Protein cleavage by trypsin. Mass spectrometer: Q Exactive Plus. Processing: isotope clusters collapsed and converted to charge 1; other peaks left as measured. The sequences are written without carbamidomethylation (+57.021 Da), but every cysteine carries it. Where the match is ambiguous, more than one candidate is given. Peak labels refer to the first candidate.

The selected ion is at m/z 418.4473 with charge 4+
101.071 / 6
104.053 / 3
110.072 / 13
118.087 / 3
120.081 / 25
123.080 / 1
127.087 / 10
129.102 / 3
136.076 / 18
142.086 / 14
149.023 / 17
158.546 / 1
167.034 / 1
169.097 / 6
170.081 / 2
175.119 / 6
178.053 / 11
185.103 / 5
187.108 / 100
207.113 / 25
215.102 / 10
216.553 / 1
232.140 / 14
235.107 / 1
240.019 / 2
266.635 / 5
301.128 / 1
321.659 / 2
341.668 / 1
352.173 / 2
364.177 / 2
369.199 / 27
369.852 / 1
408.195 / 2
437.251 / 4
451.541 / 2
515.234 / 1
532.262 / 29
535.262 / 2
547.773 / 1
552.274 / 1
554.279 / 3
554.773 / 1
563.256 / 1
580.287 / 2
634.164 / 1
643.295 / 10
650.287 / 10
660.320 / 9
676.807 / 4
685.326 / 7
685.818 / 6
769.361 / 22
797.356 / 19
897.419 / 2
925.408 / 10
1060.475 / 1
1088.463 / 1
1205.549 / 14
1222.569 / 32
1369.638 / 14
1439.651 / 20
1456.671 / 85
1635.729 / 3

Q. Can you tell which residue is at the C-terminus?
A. R, that is, arginine.

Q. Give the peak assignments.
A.
- y1 +R, 175.119
- y2 +G, 232.140
- y3 +H, 369.199
- y3^2, 185.103
- y4 +Y, 532.262
- y4^2, 266.635
- y5 +Q, 660.320
- y9^2, 554.279
- y9^3, 369.852
- y10 +D, 1222.569
- y10^3, 408.195
- y11 +F, 1369.638
- y11^2, 685.326
- y12 +S, 1456.671
- b2 +DV, 215.102
- y3-17, 352.173
- y4-17, 515.234
- y5-17, 643.295
- y10-17, 1205.549
- y11-17^2, 676.807
- y13-18^2, 769.361
- a2, 187.108
- int SF-28, 207.113
- int SF, 235.107
- int YH, 301.128
- imm. Q, 101.071
- imm. H, 110.072
- imm. F, 120.081
- imm. Y, 136.076

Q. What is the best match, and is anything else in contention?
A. DVSFDRSGFQYHGR
Assignment confidence: 0.99

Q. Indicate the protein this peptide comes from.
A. Large ribosomal subunit protein uL18 (rplR, P0C020), residues 89 to 102.

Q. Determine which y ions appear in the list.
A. y1, y2, y3, y4, y5, y9, y10, y11 and y12.

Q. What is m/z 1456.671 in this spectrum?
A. The signal at m/z 1456.671 corresponds to y12, namely the last 12 residues (SFDRSGFQYHGR), charge 1+.